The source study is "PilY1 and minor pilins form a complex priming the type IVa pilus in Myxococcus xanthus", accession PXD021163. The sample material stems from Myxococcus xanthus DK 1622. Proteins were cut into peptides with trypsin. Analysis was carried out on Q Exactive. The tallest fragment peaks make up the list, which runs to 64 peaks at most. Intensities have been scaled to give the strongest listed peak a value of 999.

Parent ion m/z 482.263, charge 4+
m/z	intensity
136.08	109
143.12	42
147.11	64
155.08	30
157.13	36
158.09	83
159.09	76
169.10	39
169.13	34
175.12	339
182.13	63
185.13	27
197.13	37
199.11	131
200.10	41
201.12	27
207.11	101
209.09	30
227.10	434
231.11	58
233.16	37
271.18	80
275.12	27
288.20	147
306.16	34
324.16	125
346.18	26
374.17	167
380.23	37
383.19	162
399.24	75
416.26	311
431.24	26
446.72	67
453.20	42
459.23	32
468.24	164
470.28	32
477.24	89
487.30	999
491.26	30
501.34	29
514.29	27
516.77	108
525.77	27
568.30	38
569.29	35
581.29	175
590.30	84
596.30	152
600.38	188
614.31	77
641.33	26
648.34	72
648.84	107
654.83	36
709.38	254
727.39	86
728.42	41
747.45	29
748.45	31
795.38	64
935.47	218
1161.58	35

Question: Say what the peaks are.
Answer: 175.12 = y1 +R | 288.20 = y2 +L | 416.26 = y3 +Q | 487.30 = y4 +A | 600.38 = y5 +I | 747.45 = y6 +F | 227.10 = b2 +EP | 477.24 = b4 +IH | 614.31 = b5 +H | 727.39 = b6 +L | 525.77 = b9 2+ +PEP | 590.30 = b10 2+ +E | 158.09 = y1-NH3 | 271.18 = y2-NH3 | 399.24 = y3-NH3 | 470.28 = y4-NH3 | 209.09 = b2-H2O | 459.23 = b4-H2O | 596.30 = b5-H2O | 709.38 = b6-H2O | 935.47 = b8-H2O | 468.24 = b8-H2O 2+ | 516.77 = b9-H2O 2+ | 1161.58 = b10-H2O | 581.29 = b10-H2O 2+ | 654.83 = b11-H2O 2+ | 199.11 = a2 | 157.13 = int(IA-CO) | 185.13 = int(IA) | 200.10 = int(AQ) | 275.12 = int(HH) | 324.16 = int(PEP) | 374.17 = int(PEF) | 453.20 = int(PEPE)

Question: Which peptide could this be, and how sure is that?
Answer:
- EPIHHLPEPEFIAQLR	99%

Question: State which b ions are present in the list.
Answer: b2, b4, b5, b6, b9 and b10.